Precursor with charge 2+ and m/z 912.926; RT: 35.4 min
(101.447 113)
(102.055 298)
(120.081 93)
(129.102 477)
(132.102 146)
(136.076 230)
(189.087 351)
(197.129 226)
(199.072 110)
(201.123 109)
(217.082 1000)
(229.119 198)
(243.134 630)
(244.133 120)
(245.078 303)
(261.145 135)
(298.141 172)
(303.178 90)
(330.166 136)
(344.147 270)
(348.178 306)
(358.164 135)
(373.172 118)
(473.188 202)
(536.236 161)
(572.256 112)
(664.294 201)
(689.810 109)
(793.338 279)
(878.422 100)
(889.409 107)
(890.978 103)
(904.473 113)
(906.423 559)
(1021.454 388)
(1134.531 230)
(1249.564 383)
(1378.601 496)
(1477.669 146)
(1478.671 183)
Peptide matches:
1) DKEYQEIDLDEVSEI (99%)
Mods: none
Formula: C78H121N17O33
Theoretical neutral mass: 1823.8313 Da
Explained intensity: 84%
Bonds covered: 13 of 14
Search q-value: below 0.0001
From protein: Phosphoesterase (MMP0393, Q6M078)
Residues: 157-171
Precursor neutral mass: 1823.837 Da
Order taken from the database: D1-K2
Identified fragments:
- 132.102: y1
- 261.145: y2
- 348.178: y3
- 244.133: b2
- 373.172: b3
- 536.236: b4
- 664.294: b5
- 793.338: b6
- 906.423: b7
- 1021.454: b8
- 1134.531: b9
- 1249.564: b10
- 1378.601: b11
- 689.810: b11 2+
- 1477.669: b12
- 243.134: y2-H2O
- 330.166: y3-H2O
- 889.409: b7-NH3
- 878.422: a7
- 189.087: SE-CO internal
- 199.072: SE-H2O internal
- 201.123: ID-CO internal
- 217.082: SE internal
- 229.119: ID internal
- 245.078: DE internal
- 344.147: DLD internal
- 358.164: EID internal
- 473.188: DLDE internal
- 102.055: Imm-E
- 136.076: Imm-Y
- 1478.671: b12 iso1

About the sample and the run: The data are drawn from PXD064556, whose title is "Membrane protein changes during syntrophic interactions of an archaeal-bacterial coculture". Species listed for the study: Nitratidesulfovibrio vulgaris str. Hildenborough and Methanococcus maripaludis S2. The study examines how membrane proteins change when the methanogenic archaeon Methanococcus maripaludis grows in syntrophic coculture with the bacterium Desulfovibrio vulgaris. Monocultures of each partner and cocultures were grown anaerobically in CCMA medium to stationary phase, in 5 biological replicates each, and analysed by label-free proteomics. The proteins underwent trypsin digestion. Tandem mass spectra were obtained on Orbitrap Exploris 480 by means of HCD fragmentation.